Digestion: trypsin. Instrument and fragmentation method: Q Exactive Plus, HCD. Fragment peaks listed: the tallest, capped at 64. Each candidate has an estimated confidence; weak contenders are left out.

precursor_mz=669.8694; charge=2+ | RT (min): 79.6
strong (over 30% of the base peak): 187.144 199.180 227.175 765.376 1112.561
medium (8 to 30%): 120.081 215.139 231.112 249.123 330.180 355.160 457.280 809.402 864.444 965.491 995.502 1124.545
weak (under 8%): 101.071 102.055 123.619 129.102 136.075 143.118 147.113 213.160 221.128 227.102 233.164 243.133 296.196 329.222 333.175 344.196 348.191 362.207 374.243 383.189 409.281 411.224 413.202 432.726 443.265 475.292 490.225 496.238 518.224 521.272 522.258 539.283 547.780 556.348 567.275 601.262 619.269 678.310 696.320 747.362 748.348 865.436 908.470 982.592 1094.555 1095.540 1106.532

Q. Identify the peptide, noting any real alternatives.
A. LIFTVPEQYTK
Certainty: high

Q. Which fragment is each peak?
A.
765.38 → y6
199.18 → a2
227.18 → b2
1112.56 → y9
965.49 → y8
864.44 → y7
120.08 → Imm-F
330.18 → int FTV-H2O
231.11 → int FT-H2O
355.16 → int PEQ
457.28 → b4-H2O
249.12 → int FT
539.28 → y4
411.22 → y3
129.10 → y1-H2O
518.22 → int PEQY
221.13 → int FT-CO
344.20 → int IFT-H2O
747.36 → y6-H2O
383.19 → y6²⁺
1094.56 → y9-H2O
374.24 → b3
619.27 → int PEQYT
475.29 → b4
147.11 → y1
556.35 → b5-H2O
227.10 → int PE
101.07 → Imm-Q
522.26 → y4-NH3
362.21 → int IFT
136.08 → Imm-Y
432.73 → y7²⁺
748.35 → y6-NH3
348.19 → int FTV
547.78 → y9-H2O²⁺
521.27 → y4-H2O
102.06 → Imm-E
1095.54 → y9-NH3

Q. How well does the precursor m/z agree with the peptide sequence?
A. Expected m/z 669.8688; deviation +0.9 ppm.

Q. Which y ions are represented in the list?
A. y1, y3, y4, y6, y7, y8 and y9.

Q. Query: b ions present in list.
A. b2, b3 and b4.